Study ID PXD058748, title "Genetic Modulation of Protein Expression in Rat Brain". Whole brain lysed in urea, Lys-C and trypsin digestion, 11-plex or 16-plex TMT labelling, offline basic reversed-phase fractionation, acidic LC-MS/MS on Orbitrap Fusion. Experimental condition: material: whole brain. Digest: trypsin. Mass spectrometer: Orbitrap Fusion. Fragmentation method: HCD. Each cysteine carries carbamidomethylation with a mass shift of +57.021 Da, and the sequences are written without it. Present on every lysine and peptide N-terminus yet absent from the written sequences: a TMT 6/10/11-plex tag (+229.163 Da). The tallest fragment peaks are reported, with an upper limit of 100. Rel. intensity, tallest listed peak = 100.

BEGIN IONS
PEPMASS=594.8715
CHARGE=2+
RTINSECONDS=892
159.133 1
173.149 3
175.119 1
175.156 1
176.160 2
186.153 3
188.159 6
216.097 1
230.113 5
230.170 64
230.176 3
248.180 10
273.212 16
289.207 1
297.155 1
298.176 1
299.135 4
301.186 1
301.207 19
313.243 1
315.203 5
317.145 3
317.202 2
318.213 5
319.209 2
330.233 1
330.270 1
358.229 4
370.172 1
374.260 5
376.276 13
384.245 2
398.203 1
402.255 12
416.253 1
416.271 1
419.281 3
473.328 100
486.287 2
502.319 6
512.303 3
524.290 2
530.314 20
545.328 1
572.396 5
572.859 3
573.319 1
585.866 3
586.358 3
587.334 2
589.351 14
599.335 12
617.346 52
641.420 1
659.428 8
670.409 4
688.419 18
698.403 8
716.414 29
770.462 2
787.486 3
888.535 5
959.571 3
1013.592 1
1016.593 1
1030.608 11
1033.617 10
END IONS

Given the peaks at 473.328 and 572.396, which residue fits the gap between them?
A gap of 99.068 fits valine (V), residue mass 99.068.

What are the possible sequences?
ATQSVPK
How sure: firm, 99%
Alternatives: none

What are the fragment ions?
376.276 -> y1 | 473.328 -> y2 | 572.396 -> y3 | 659.428 -> y4 | 787.486 -> y5 | 888.535 -> y6 | 301.207 -> b1 | 402.255 -> b2 | 530.314 -> b3 | 617.346 -> b4 | 716.414 -> b5 | 641.420 -> y4-H2O | 770.462 -> y5-NH3 | 384.245 -> b2-H2O | 512.303 -> b3-H2O | 599.335 -> b4-H2O | 698.403 -> b5-H2O | 273.212 -> a1 | 374.260 -> a2 | 502.319 -> a3 | 589.351 -> a4 | 688.419 -> a5 | 585.866 -> precursor-H2O²⁺ | 586.358 -> precursor-NH3²⁺ | 216.097 -> int(QS) | 230.113 -> int(TQ) | 299.135 -> int(TQS-H2O) | 317.145 -> int(TQS) | 230.170 -> cleaved tag

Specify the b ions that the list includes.
b1, b2, b3, b4 and b5.

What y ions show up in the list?
y1, y2, y3, y4, y5 and y6.

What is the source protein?
GrpE protein homolog 1, mitochondrial (Grpel1, P97576), residues 121 to 127.

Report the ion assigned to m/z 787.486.
m/z 787.486 represents y5, namely the last 5 residues (QSVPK), charge 1+.